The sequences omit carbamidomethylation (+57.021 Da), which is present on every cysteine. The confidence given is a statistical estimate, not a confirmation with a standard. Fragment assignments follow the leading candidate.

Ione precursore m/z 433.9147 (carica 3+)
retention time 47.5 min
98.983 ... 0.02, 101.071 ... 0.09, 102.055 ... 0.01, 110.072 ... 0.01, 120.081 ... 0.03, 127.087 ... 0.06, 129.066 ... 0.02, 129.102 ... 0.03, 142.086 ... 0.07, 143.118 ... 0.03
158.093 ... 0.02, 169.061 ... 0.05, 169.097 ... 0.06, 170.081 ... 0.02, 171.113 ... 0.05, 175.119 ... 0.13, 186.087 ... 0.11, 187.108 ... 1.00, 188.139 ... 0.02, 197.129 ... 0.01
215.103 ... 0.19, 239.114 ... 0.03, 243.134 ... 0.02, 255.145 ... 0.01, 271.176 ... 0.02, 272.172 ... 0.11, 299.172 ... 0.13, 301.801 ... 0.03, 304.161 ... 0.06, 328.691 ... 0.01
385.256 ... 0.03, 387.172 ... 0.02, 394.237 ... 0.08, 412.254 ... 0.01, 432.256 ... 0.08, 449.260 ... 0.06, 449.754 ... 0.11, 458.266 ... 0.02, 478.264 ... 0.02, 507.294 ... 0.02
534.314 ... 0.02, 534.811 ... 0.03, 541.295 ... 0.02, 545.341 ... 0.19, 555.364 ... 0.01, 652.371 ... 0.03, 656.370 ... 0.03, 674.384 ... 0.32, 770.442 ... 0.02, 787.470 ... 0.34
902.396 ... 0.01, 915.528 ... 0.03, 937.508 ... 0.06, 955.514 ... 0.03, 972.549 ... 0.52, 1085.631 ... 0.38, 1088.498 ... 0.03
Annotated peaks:
immonium Q	101.071
immonium E	102.055
internal LG-CO	143.118
y1-NH3	158.093
internal LG	171.113
y1	175.119
internal GQ	186.087
a2	187.108
b2	215.103
internal LE	243.134
internal LGQ	299.172
y2	304.161
y5-H2O²⁺	328.691
y6²⁺	394.237
internal LGQL	412.254
y3	432.256
y7-H2O²⁺	449.260
y7-NH3²⁺	449.754
y7²⁺	458.266
y8-NH3²⁺	478.264
y9-H2O²⁺	534.314
y9-NH3²⁺	534.811
y4	545.341
y5-H2O	656.370
y5	674.384
y6-NH3	770.442
y6	787.470
y7	915.528
y8-NH3	955.514
y8	972.549
y9	1085.631
Leading candidate: DVLGQLELKER
Estimated confidence: 0.99
Elemental formula: C56H98N16O19 | Calculated monoisotopic mass: 1298.7194 Da | Precursor error: +2.2 ppm | Intensity explained: 83% | Protein match: Histone acetyltransferase type B catalytic subunit (SMACR_08892, A0A8S9A613) | Residues: 421-431 | Protein's organism: Sordaria macrospora | Observed mass: 1298.722 Da | Residues whose order the peaks leave open: D1-V2

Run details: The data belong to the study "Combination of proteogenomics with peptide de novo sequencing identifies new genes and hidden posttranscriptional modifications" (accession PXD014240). Taxon: Sordaria macrospora. Sample conditions: strain: R19027 (wild type); genotype: wild type; genome: PRJNA391581; material: mycelium; time: 7 days; medium: BMM liquid medium; method: trypsin digestion, pH 8. The proteins underwent trypsin digestion.